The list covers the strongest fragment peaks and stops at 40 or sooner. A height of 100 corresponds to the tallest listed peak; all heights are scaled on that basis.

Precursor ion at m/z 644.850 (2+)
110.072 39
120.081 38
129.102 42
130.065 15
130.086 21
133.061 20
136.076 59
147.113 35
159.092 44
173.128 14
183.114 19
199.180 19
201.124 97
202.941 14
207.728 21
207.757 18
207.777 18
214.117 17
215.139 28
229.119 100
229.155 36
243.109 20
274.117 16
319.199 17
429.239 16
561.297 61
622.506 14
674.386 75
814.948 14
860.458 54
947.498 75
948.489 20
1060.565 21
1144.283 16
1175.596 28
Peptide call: IDLSWLNQTAK
Probability: 65%
Could also be: IDLSWINQTAK - 30%
I/L variants: identical fragment masses.
Fragment annotation (best match): 129.102 -> y1-H2O, 130.086 -> y1-NH3, 147.113 -> y1, 159.092 -> Imm-W, 201.124 -> a2, 229.119 -> b2, 243.109 -> int NQ, 274.117 -> int SW, 319.199 -> y3, 429.239 -> b4, 561.297 -> y5, 674.386 -> y6, 860.458 -> y7, 947.498 -> y8, 1060.565 -> y9, 1175.596 -> y10

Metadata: Cleaved with trypsin. Instrument: Q Exactive (fragmentation by HCD).